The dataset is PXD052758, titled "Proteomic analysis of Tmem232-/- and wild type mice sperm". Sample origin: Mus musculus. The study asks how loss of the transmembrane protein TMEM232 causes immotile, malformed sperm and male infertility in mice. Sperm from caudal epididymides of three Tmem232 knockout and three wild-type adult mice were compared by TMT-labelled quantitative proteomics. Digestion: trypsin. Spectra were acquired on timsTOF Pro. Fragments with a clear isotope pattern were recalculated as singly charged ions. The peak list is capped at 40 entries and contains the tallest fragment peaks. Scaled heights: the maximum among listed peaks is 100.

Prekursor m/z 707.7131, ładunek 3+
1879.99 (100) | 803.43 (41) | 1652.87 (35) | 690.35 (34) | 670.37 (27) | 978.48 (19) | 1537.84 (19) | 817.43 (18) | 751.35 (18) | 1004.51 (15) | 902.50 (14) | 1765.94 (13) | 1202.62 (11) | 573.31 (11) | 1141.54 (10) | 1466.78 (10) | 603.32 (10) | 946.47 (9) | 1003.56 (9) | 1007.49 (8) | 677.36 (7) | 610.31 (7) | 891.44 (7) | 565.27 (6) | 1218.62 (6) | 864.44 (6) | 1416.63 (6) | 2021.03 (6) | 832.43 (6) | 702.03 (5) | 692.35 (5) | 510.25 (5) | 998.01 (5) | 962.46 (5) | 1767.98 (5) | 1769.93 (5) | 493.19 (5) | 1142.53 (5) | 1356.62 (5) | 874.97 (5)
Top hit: no peptide assigned
Observed mass: 2120.117 Da